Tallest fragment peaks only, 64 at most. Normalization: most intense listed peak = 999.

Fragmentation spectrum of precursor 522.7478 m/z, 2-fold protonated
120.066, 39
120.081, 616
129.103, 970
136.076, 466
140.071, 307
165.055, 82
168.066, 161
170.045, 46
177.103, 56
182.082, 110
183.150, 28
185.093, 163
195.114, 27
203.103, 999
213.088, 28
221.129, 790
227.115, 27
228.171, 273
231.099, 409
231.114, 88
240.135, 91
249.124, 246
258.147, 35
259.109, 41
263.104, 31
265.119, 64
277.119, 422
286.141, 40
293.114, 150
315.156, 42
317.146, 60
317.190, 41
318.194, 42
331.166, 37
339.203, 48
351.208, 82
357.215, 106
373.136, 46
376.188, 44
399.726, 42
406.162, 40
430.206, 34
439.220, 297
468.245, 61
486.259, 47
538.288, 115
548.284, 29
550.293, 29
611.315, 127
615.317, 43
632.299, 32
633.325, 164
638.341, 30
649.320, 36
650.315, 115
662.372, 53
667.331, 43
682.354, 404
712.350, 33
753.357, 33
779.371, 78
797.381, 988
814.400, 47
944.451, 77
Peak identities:
182.082	y1
439.220	y3
538.288	y4
667.331	y5
814.400	y6
231.099	b2
293.114	y2-H2O
649.320	y5-H2O
797.381	y6-NH3
213.088	b2-H2O
203.103	a2
228.171	internal VK
240.135	internal KE-H2O
249.124	internal EF-CO
258.147	internal KE
259.109	internal EF-H2O
277.119	internal EF
339.203	internal EVK-H2O
357.215	internal EVK
376.188	internal FEV
406.162	internal EFE
486.259	internal EVKE
120.081	Imm-F
136.076	Imm-Y
Ranked matches:
1. TEFEVKEY (99%)
Modified residues: none | Elemental formula: C48H69N9O17 | Theoretical neutral mass: 1043.4811 Da | Error: -0.1 ppm | Explained intensity: 55% | Bond coverage: 5 of 7 | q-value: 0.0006 | Protein's organism: Homo sapiens | Order taken from the database: T1-E2, K6-E7

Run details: The biological source of the sample is Homo sapiens. Sample details: material: lung tumor tissue; clinical group: non-small cell lung carcinoma; extract: MHC class I immunoprecipitation (W6/32), eluted peptides. The peptides were analyzed without enzymatic digestion. Instrument: orbitrap.